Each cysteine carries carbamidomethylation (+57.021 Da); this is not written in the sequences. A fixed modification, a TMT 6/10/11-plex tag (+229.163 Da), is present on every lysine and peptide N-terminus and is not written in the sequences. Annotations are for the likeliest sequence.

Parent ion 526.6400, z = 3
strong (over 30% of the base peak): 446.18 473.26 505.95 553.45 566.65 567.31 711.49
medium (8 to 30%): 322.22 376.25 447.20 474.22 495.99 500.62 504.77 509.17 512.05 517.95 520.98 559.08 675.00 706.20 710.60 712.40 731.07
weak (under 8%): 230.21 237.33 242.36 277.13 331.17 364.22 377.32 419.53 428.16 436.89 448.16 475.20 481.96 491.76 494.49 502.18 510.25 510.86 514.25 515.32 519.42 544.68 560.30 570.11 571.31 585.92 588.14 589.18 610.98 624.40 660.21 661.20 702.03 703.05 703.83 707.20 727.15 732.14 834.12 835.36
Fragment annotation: 331.17 b1, 376.25 y1, 377.32 y1+i, 446.18 b2, 447.20 b2+i, 473.26 y2, 474.22 y2+i, 495.99 b6^2, 553.45 b7^2, 567.31 y7^2, 571.31 y3-NH3, 624.40 y8^2, 706.20 b4, 707.20 b4+i
Proposed peptide: TDLFQRDPK
Confidence in the match: 99%
Modifications: only the fixed ones
Formula: C65[13C]8H118N16[15N]2O20
Monoisotopic mass: 1576.8979 Da
Precursor mass error: +0.2 ppm
Bond coverage: 6 of 8
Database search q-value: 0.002
Protein match: GPI-anchor transamidase (Pigk, Q9CXY9)
Protein positions: 288-296
Protein's organism: Mus musculus

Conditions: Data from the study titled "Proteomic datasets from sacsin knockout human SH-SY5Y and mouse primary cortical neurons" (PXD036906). organism=Mus musculus. Peptides were produced with trypsin as the protease. MS/MS fragmentation: CID. Fragment masses are of low resolution, good to about 0.5 m/z.